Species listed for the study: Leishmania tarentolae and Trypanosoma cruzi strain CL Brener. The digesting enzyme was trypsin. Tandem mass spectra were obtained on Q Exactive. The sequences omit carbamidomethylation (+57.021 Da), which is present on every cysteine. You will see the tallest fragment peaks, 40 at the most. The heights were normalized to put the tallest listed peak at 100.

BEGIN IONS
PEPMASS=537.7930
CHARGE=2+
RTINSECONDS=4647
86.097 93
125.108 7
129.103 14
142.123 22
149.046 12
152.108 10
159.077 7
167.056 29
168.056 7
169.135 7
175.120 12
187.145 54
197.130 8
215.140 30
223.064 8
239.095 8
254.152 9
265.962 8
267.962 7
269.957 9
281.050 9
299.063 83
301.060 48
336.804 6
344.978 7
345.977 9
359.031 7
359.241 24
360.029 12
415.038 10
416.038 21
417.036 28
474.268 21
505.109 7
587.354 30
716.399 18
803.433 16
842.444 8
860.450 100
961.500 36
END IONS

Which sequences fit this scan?
LTGSEIDALR, 0.99

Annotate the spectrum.
175.120  y_1
359.241  y_3
474.268  y_4
587.354  y_5
716.399  y_6
803.433  y_7
860.450  y_8
961.500  y_9
215.140  b_2
842.444  y_8-18
197.130  b_2-18
254.152  b_3-18
187.145  a_2
159.077  internal TG
86.097  Imm-L/I

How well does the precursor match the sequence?
The error is -0.2 ppm, given a calculated m/z of 537.7931.